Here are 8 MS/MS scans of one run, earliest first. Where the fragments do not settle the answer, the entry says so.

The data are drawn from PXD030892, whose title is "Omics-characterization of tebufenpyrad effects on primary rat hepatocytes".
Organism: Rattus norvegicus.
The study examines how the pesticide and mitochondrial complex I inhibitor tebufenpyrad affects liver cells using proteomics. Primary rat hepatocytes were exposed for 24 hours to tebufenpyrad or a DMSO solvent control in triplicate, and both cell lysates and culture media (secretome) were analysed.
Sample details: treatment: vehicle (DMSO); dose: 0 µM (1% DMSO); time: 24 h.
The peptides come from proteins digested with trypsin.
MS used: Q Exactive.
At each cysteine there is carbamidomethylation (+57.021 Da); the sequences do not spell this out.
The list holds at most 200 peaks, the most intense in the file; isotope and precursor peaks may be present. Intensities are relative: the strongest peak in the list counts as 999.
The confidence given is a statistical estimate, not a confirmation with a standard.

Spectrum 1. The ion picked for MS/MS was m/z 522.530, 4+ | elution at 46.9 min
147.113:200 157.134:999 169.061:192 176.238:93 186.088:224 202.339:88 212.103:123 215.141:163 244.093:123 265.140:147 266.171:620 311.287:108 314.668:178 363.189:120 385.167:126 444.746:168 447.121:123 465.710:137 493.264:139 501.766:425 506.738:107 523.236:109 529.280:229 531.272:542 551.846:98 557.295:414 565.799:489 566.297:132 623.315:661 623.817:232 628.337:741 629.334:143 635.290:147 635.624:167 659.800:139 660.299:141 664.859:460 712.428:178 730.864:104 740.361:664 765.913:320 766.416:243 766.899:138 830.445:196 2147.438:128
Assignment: ANELKATIDQNLEDLRSR with an M+1 precursor [probable]
Interpreted peaks: 623.315 = y10^2+, 266.171 = y4^2+, 565.799 = y9^2+, 501.766 = y8^2+, 557.295 = y9-17^2+, 623.817 = y10^2+ 13C, 186.088 = b2, 169.061 = b2-17, 444.746 = y7^2+, 493.264 = y8-17^2+, 566.297 = y9^2+ 13C

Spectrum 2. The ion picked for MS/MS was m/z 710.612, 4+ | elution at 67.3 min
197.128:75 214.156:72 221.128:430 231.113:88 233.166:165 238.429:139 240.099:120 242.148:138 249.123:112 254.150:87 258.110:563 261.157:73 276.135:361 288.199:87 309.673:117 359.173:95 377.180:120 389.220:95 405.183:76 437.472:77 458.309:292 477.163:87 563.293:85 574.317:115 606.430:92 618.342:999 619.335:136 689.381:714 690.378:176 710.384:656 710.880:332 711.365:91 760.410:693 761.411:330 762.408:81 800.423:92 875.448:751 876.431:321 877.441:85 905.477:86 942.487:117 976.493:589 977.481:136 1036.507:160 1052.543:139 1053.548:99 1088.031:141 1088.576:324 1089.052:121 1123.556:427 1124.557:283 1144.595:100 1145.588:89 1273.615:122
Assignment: SSTFQLFGSPHGKDLLFTDAACGLLR with an M+1 precursor [probable]
Interpreted peaks: 618.342 = y5, 875.448 = y8, 689.381 = y6, 760.410 = y7, 976.493 = y9, 258.110 = b3-18, 221.128 = internal-TF-28, 1123.556 = y10, 276.135 = internal-FQ, 761.411 = y7 13C, 458.309 = y4, 1124.557 = y10 13C, 690.378 = y6 13C, 242.148 = internal-QL, 977.481 = y18-17^2+, 377.180 = internal-TFQ, 942.487 = y17^2+, 309.673 = y5^2+, 249.123 = internal-TF, 1144.595 = y21^2+, 389.220 = internal-FQL, 359.173 = internal-TFQ-18, 231.113 = internal-TF-18, 288.199 = y2, 762.408 = y7 13C2, 405.183 = b4-18, 214.156 = internal-QL-28

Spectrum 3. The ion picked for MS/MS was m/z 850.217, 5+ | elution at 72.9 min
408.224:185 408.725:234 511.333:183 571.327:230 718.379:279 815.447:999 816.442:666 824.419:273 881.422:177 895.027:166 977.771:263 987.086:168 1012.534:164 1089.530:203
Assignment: DAGLQAHLM(+15.99)VQCLGFHTPDCGKGGFVDLPEYPFGLEPR with an M+2 precursor [possible]
Interpreted peaks: 815.447 = y7, 718.379 = y6, 408.725 = y7^2+ 13C, 571.327 = y5, 1089.530 = y9-18, 408.224 = y7^2+

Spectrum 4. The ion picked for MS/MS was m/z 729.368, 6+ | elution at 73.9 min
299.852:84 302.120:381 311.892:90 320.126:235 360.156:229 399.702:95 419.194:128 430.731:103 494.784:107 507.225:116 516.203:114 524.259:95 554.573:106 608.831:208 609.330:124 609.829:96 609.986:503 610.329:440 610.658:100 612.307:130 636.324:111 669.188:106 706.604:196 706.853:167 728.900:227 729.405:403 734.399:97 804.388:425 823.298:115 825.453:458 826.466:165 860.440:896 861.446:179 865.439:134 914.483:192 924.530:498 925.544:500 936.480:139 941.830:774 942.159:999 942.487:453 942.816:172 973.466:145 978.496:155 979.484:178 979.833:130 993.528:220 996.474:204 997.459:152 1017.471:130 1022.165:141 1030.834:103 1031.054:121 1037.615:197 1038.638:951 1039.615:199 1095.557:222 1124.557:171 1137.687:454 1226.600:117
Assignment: MSAQTHGLLGQFFQPFDFKVFDVRPGSDPMKPDATMVVK with an M+2 precursor [possible]
Interpreted peaks: 942.159 = y25^3+ 13C, 860.440 = y8, 941.830 = y25^3+, 609.986 = y17^3+, 942.487 = y25^3+ 13C2, 320.126 = b6-17^2+, 360.156 = internal-PFD, 608.831 = y11^2+, 996.474 = b10, 914.483 = y17^2+, 861.446 = y8 13C, 979.484 = b10-17, 942.816 = y25^3+ 13C3, 1124.557 = b11, 978.496 = b10-18, 609.330 = y11^2+ 13C, 507.225 = internal-PFDF, 636.324 = b12^2+, 494.784 = y9^2+, 430.731 = y8^2+, 609.829 = y11^2+ 13C2

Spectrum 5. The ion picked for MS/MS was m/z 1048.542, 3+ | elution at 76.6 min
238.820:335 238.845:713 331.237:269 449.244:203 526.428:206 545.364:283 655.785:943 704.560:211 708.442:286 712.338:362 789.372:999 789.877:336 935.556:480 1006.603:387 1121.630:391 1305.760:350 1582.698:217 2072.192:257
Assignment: LADVMEQHQEELATIEALDAGAVYTLALK with an M+1 precursor [probable]
Interpreted peaks: 789.372 = b14-18^2+, 655.785 = b11^2+, 935.556 = y9, 1121.630 = y11, 1006.603 = y10, 712.338 = b12^2+, 1305.760 = y13, 789.877 = b14-18^2+ 13C, 708.442 = y6, 545.364 = y5, 331.237 = y3, 449.244 = internal-YTLA

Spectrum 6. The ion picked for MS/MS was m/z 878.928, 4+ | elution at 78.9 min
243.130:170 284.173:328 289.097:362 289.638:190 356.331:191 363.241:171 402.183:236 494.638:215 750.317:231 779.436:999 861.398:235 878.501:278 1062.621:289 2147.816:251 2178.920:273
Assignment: CQIAGWGHMDENVSGYSNSLLEALVPLVADHK with an M+2 precursor [possible]
Interpreted peaks: 779.436 = y7, 289.097 = b2, 284.173 = y2, 1062.621 = y10, 402.183 = b3

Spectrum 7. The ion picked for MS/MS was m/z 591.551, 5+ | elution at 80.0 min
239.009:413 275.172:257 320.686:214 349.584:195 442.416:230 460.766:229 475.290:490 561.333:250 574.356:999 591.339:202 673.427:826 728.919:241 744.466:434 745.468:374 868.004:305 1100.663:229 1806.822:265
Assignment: LALRNPDKNVVFSPLSISAALAVVSLGAK with an M+3 precursor [possible]
Interpreted peaks: 574.356 = y6, 673.427 = y7, 475.290 = y5, 744.466 = y8, 745.468 = y8 13C, 275.172 = y3, 561.333 = b10^2+

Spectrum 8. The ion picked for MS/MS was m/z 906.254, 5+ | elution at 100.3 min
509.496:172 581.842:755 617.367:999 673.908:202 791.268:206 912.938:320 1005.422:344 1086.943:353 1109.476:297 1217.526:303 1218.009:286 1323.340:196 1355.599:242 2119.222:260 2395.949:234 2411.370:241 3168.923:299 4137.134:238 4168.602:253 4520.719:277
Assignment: TPLDKNAPVLLALLGIWYIN(+0.98)FYGCETHAMLPYDQYMHR with an M+2 precursor [unlikely]; alternatively TPLDKNAPVLLALLGIWYINFYGCETHAMLPYDQ(+0.98)YMHR with an M+2 precursor [unlikely]; alternatively TPLDKNAPVLLALLGIWYINFYGCETHAMLPYDQYMHR with an M+3 precursor [unlikely]
The 1 Da shift has two readings: isotope or deamidation.
Interpreted peaks, assuming the first: 617.367 = b12^2+, 581.842 = b11^2+, 1217.526 = y19^2+, 1109.476 = y8, 1355.599 = y21^2+, 673.908 = b13^2+